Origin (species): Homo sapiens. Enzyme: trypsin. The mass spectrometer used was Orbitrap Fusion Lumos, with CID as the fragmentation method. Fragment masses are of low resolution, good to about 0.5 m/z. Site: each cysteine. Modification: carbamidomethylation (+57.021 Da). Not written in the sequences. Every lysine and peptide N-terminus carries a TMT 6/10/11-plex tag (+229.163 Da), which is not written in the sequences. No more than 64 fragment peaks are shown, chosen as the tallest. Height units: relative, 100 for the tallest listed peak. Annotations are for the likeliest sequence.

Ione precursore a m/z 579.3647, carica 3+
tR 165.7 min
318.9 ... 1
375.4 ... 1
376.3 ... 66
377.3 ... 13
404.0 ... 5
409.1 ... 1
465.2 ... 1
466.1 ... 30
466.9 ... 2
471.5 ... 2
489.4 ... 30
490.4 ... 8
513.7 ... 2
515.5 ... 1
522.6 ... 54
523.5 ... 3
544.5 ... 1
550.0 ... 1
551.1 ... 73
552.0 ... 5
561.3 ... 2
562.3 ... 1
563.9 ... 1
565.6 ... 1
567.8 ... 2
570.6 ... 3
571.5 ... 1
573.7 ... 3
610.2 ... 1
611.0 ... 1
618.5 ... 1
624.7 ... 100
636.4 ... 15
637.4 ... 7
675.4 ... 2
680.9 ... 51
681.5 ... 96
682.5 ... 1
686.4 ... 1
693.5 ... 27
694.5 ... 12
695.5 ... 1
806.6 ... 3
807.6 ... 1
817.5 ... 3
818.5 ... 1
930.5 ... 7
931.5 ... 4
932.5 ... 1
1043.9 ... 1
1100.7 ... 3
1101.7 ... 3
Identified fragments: b9++ = 624.7, b8++ = 551.1, y1 = 376.3, b7++ = 522.6, b10++ = 680.9, y2 = 489.4, b6++ = 466.1, y4 = 693.5, y3 = 636.4, y1 M+1 = 377.3, y4 M+1 = 694.5, y2 M+1 = 490.4, y3 M+1 = 637.4, b6 = 930.5, y5++ = 404.0, b6 M+1 = 931.5, b8 = 1100.7, b8 M+1 = 1101.7, p-H2O+++ = 573.7, b5 = 817.5, y5 = 806.6, y4-H2O = 675.4, b5 M+1 = 818.5, y5 M+1 = 807.6
Sequences that fit:
1. TILEMLLGFLK: 99%
Modifications: only the fixed ones; Molecular formula: C77[13C]8H144N14[15N]2O19S; Explained intensity: 79%; Backbone bonds with an ion: 6 of 10; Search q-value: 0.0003; Protein match: MMS19 nucleotide excision repair protein homolog (MMS19, Q96T76); Protein positions: 412-422; Organism: Homo sapiens